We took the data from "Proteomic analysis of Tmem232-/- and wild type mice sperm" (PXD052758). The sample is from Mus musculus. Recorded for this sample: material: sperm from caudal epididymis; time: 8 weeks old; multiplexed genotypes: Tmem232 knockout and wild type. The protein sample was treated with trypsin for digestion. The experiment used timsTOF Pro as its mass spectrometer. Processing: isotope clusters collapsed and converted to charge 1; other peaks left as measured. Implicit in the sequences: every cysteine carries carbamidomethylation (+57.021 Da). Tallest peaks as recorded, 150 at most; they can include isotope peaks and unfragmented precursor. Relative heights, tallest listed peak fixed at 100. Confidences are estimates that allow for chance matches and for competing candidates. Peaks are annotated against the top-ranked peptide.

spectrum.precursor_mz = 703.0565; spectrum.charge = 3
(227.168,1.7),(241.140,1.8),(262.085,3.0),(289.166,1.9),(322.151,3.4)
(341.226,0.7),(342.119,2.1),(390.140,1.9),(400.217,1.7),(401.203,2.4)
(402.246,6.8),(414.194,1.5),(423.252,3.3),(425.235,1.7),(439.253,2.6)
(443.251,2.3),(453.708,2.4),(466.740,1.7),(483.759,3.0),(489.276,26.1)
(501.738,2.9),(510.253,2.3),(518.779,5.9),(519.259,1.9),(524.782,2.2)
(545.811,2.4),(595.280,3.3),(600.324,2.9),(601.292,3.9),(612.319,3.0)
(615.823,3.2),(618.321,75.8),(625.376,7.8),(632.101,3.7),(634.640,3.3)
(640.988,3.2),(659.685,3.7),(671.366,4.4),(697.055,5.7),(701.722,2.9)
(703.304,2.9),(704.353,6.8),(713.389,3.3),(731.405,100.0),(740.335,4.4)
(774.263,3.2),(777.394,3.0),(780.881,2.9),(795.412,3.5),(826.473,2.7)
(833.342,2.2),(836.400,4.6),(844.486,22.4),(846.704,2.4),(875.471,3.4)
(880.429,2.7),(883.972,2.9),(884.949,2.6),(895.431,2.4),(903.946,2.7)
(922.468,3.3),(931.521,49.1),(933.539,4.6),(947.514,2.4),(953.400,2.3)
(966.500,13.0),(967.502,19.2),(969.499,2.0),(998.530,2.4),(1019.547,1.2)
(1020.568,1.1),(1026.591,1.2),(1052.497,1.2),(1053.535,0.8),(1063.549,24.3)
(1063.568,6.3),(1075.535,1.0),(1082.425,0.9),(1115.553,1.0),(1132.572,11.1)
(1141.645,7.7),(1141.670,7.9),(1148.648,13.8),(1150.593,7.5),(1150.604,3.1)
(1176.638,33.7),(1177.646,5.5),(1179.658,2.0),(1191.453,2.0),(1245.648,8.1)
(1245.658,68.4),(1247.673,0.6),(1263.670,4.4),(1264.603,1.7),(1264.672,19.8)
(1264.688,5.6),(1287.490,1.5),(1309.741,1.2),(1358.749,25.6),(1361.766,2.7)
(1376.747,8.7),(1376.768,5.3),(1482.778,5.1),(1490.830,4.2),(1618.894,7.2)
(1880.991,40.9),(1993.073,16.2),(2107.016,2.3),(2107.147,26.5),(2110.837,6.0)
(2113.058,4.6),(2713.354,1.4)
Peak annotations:
289.166: y2
402.246: y3
489.276: y4
618.321: y5
731.405: y6
844.486: y7
931.521: y8
1141.670: y10
1482.778: y13
883.972: y15^2
1880.991: y16
625.376: b5
966.500: b8
483.759: b8^2
1063.549: b9
1176.638: b10
1263.670: b11
1376.747: b12
1618.894: b14
601.292: y5-17
713.389: y6-18
826.473: y7-18
1026.591: y9-18
875.471: y15-17^2
1245.658: b11-18
1358.749: b12-18
1148.648: a10
697.055: parent-18^3
2107.147: parent
443.251: int(SILE)
1177.646: b10 13C
Leading candidate: ILNQRPEDPLSILESLNR
Match confidence: almost certain
Other possibilities: -
Mods: none | Formula: C91H155N27O30 | Calculated monoisotopic mass: 2106.1433 Da | Precursor mass error: +2.1 ppm | Matched intensity: 67% | Bond coverage: 12 of 17 | Species: Mus musculus | Precursor neutral mass: 2106.148 Da